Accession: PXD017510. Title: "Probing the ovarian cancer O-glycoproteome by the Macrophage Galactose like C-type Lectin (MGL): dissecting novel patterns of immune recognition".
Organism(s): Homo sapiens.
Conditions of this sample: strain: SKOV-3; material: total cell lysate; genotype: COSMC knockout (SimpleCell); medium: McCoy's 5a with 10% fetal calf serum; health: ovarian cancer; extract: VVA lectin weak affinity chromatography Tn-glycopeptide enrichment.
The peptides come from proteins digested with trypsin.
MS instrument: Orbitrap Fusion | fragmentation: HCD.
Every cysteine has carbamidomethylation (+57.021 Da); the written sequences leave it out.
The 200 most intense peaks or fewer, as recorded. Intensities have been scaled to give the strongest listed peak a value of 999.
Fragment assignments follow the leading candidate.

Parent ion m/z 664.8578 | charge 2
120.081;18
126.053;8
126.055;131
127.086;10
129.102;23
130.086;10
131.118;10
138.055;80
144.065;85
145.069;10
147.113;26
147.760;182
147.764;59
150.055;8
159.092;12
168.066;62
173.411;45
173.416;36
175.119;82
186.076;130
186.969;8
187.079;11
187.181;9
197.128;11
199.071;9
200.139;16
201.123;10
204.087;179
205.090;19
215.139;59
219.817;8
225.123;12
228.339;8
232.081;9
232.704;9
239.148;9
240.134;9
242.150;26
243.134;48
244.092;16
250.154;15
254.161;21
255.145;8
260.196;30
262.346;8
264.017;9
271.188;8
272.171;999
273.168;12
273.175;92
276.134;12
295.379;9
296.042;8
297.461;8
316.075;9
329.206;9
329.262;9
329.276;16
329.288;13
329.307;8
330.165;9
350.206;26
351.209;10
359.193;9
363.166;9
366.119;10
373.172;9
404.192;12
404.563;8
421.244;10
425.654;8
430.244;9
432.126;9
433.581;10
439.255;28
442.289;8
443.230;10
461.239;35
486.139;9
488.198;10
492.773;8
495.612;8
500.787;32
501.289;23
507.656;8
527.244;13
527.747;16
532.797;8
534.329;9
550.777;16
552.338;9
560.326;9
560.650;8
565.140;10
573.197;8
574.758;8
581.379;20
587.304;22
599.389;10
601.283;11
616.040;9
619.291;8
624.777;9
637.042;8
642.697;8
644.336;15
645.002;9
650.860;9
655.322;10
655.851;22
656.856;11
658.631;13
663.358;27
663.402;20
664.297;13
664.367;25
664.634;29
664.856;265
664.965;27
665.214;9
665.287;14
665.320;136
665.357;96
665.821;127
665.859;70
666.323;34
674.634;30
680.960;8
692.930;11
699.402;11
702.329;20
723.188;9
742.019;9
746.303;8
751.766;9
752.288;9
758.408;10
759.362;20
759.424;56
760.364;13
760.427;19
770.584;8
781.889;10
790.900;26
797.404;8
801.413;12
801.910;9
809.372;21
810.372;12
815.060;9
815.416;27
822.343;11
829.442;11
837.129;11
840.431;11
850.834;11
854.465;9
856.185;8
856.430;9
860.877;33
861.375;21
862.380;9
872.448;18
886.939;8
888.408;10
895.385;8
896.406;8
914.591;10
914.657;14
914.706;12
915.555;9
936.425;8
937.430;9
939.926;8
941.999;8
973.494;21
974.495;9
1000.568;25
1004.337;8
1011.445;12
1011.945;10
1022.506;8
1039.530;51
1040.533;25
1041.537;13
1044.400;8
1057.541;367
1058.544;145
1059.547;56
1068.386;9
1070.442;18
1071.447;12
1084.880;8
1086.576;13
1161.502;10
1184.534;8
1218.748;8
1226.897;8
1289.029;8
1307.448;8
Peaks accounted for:
175.119,y1
272.171,y2
644.336,y5
759.362,y6
872.448,y7
973.494,y8
1086.576,y9
243.134,b2
1057.541,b9
254.161,y2-H2O
255.145,y2-NH3
225.123,b2-H2O
439.255,b4-H2O
552.338,b5-H2O
1039.530,b9-H2O
215.139,a2
655.851,parent-H2O^2
664.856,parent^2
330.165,internal TLD
373.172,internal DEK
488.198,internal DEKD
273.175,y2 13C
760.364,y6 13C
974.495,y8 13C
1040.533,b9-H2O 13C
1041.537,b9-H2O 13C2
1058.544,b9 13C
1059.547,b9 13C2
Potential peptides:
* ELLTLDEKDPR [fairly high, 85%]
Modifications: none
Matched intensity: 42%
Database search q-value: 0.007
Protein match: Small ribosomal subunit protein uS4 (RPS9, P46781)
Taxon: Homo sapiens
Neutral mass: 1327.701 Da
Residues whose order the peaks leave open: E1-L2, E7-D9